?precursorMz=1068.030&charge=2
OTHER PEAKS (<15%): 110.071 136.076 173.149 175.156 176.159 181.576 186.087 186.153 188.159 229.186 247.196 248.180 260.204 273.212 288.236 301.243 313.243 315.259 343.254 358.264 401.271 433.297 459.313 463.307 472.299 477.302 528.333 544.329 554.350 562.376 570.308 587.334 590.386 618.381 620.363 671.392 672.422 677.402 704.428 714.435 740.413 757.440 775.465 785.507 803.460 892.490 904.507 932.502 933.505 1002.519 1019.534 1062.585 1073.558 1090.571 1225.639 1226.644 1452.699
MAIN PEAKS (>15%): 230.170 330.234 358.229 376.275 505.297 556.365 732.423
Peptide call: [TMT6plex]-QFLNAESAYM[Oxidation]DPM[Oxidation]K[TMT6plex]
Posterior probability: 0.99
PTMs: a TMT 6/10/11-plex tag on the N-terminus, oxidation on M10, oxidation on M13 and a TMT 6/10/11-plex tag on K14 | Chemical formula: C88[13C]8H149N19[15N]2O29S2 | Calculated mass: 2134.0481 Da | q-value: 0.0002 | Protein match: Protein bassoon (Bsn, O88737) | Precursor neutral mass: 2134.045 Da | Order not fixed by the main ion series: Y9-D11, P12-M13
Matched peaks:
| m/z | ion |
|---|---|
| 230.17 | cleaved tag |
| 556.37 | y3-CH4SO |
| 358.23 | b1 |
| 505.30 | b2 |
| 376.28 | y1 |
| 330.23 | a1 |
| 732.42 | b4 |
| 618.38 | b3 |
| 477.30 | a2 |
| 933.51 | b6 M+1 |
| 1019.53 | b7 |
| 932.50 | b6 |
| 803.46 | b5 |
| 620.36 | y3 |
| 459.31 | y2-CH4SO |
| 590.39 | a3 |
| 136.08 | imm Y |
| 704.43 | a4 |
| 1090.57 | b8 |
| 775.47 | a5 |
| 904.51 | a6 |
| 358.26 | y1-H2O |
| 671.39 | y4-CH4SO |

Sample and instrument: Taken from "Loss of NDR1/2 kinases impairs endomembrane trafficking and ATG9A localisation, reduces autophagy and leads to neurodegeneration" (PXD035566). The sample derives from Mus musculus. Sample details: strain: C57BL/6J background; material: hippocampus; time: postnatal day 20; extract: total proteome (phospho-enrichment flow-through), high-pH reversed-phase fraction; tmt mix: 5 control and 5 Ndr1/2 double knockout hippocampi; fraction: high-pH fraction 4. Proteins were subjected to digestion with trypsin. Spectra were acquired by HCD fragmentation; the instrument was Orbitrap Eclipse.